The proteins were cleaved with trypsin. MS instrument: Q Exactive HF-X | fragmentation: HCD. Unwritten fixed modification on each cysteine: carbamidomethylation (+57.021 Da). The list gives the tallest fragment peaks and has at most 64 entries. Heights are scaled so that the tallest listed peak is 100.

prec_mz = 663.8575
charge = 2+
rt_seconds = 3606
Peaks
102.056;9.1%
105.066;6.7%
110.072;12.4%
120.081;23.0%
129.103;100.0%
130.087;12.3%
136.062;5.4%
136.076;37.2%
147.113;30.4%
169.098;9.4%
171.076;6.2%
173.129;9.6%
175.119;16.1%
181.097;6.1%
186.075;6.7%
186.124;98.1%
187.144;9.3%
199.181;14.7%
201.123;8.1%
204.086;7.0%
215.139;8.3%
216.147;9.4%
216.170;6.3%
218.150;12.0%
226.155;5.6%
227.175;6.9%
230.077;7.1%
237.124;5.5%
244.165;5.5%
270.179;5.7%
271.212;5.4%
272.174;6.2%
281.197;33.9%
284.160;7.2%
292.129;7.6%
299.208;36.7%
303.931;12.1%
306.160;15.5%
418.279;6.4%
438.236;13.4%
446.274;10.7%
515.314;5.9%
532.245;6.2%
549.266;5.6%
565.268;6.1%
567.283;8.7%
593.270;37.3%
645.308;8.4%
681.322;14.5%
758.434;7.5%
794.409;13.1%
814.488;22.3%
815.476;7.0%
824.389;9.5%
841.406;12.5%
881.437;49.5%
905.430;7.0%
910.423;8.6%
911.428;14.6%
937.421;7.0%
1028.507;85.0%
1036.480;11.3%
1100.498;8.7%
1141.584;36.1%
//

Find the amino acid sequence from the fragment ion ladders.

The 2+ precursor ion, m/z 663.8575, has neutral mass 1325.700 Da.

From the C-terminus, the y series, with water plus one proton (19.018) as its origin:
y1 147.113: +128.095 = K
y2 218.150: +71.037 = A
y4 438.236: +220.086 = a gap (could be G + Y, in either order)
y5 567.283: +129.047 = E
y6 681.322: +114.039 = N
y7 794.409: +113.087 = L/I
y8 881.437: +87.028 = S
y9 1028.507: +147.070 = F
y10 1141.584: +113.077 = L/I
What remains between the final y ion and the whole peptide (MH+)? 185.12 = a gap (could be G + K, in either order)

For the b series, read from the N-terminus and start from a proton (1.007):
b2 186.124: +185.117 = a gap (could be G + K, in either order)
b3 299.208: +113.084 = L/I
b4 446.274: +147.066 = F

Partial sequence: [gap 185.117]LFSLNE[gap 220.086]AK. I and L are not distinguished.

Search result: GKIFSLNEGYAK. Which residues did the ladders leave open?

185.117 = GK (calculated 185.116)
220.086 = GY (calculated 220.085)
The whole peptide comes to 1325.698 Da, against 1325.700 measured.

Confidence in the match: 99%
Interpreted peaks:
102.056,E immonium
120.081,F immonium
129.103,y1-H2O
130.087,y1-NH3
136.076,Y immonium
147.113,y1
169.098,b2-NH3
186.124,b2
201.123,y2-NH3
218.150,y2
271.212,a3
281.197,b3-H2O
292.129,int. GYA
299.208,b3
418.279,a4
438.236,y4
446.274,b4
549.266,y5-H2O
567.283,y5
681.322,y6
794.409,y7
881.437,y8
1028.507,y9
1141.584,y10